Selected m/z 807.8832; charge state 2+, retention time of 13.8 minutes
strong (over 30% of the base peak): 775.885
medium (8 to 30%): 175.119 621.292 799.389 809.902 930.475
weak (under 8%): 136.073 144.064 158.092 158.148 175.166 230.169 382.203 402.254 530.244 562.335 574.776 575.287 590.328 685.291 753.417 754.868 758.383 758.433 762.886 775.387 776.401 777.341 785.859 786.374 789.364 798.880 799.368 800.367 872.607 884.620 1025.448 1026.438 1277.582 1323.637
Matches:
1. (+229.16)-ATSTPAGDM(+15.99)AEYR (99%)
PTMs: a TMT 6/10/11-plex tag on the N-terminus and oxidation on M9
Calculated mass: 1613.7558 Da
Precursor mass error: -2.5 ppm
Share of listed intensity explained: 58%
Bond coverage: 6 of 12
Annotation:
775.885: precursor-CH4SO++
175.119: y1
930.475: b8
798.880: precursor-H2O++
136.073: Y immonium
590.328: b4
230.169: whole tag
402.254: b2
1025.448: y9
158.092: y1-NH3
685.291: y5
1277.582: b11
758.433: b6
799.368: precursor-NH3++

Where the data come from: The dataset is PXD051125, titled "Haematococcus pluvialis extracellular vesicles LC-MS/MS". Sample conditions: organism: Haematococcus pluvialis; material: extracellular vesicles from culture medium; treatment: high light (350 µmol/m2/s) and sodium acetate (45 mM) stress; extract: exosome protein extraction kit, tryptic peptides; method: TMT labelling, HPLC fractionation, LC-MS/MS. enzyme=trypsin.